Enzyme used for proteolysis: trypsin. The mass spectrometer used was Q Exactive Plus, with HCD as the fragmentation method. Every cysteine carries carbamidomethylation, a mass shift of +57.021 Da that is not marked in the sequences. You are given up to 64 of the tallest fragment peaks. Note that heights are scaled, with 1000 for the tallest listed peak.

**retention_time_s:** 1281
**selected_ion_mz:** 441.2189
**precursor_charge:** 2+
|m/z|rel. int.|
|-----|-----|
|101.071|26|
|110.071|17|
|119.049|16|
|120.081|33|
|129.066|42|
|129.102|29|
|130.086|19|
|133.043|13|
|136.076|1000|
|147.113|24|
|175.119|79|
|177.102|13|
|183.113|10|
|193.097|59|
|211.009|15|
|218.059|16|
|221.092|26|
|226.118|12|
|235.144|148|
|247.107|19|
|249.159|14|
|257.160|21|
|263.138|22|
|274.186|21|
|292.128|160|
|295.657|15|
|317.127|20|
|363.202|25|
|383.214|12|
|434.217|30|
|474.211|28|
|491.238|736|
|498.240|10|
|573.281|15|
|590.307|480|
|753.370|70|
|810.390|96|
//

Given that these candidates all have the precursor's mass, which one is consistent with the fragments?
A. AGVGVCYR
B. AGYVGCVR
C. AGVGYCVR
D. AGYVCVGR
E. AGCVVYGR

Pick B, AGYVGCVR. Per candidate, the matched b and y ions number 4 for A, 10 for B, 6 for C, 8 for D and 4 for E.

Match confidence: secure
Explained peaks: 101.071: a2+ | 129.066: b2+ | 133.043: imm(C(cam)) | 136.076: imm(Y) | 175.119: y1+ | 193.097: int(GY-CO) | 218.059: int(GC) | 221.092: int(GY) | 235.144: int(YV-CO) | 257.160: y2-NH3+ | 263.138: int(YV) | 274.186: y2+ | 292.128: b3+ | 295.657: y5++ | 317.127: int(VGC) | 434.217: y3+ | 474.211: y4-NH3+ | 491.238: y4+ | 573.281: y5-NH3+ | 590.307: y5+ | 753.370: y6+ | 810.390: y7+